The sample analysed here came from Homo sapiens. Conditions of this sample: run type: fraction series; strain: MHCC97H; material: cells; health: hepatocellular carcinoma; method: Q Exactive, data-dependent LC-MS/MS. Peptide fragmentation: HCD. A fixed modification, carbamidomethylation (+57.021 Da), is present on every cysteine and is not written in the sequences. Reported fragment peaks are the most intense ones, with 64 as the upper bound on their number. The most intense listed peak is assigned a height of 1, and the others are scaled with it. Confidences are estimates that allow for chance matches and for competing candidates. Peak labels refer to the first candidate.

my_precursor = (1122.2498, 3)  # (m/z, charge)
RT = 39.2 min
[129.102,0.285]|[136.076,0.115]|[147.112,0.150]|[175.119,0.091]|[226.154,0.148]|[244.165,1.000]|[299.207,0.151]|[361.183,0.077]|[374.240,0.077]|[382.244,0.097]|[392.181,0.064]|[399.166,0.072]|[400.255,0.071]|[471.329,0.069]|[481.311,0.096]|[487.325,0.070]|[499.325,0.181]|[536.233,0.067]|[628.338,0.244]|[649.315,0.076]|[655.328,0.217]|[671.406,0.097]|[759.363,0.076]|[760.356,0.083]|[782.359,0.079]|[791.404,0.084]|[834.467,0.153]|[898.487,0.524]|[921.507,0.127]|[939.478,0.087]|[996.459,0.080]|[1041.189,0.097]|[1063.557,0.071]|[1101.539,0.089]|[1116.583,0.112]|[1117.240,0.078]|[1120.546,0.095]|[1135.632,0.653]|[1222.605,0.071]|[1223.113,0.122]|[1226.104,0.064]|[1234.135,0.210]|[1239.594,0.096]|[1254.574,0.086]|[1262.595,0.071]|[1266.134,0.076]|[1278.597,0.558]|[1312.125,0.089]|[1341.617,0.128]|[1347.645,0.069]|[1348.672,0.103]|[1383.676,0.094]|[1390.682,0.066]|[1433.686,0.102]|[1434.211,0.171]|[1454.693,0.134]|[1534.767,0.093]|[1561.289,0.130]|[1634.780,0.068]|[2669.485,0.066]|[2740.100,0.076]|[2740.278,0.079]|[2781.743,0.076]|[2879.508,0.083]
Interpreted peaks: 147.112 = y1, 244.165 = y2, 898.487 = y8, 1239.594 = y11, 939.478 = y16++, 1222.605 = y22++, 1266.134 = y23++, 299.207 = b3, 400.255 = b4, 499.325 = b5, 671.406 = b7, 834.467 = b8, 921.507 = b9, 1063.557 = b20++, 1234.135 = b23++, 1561.289 = b29++, 129.102 = y1-H2O, 226.154 = y2-H2O, 382.244 = b4-H2O, 481.311 = b5-H2O, 471.329 = a5, 1116.583 = prec-NH3+++, 655.328 = int. PSLLED, 136.076 = Imm-Y, 1223.113 = y22++ isotope
Interpretation: KGITVTAYSPLGSPDRPWAKPEDPSLLEDPK (high, 90%)
Mods: none
Theoretical neutral mass: 3363.7351 Da
Matched intensity: 50%
Backbone bonds with an ion: 11 of 30
Order not fixed by the main ion series: K1-I3, T6-A7, P10-D15, R16-K20, P21-D23, P24-D29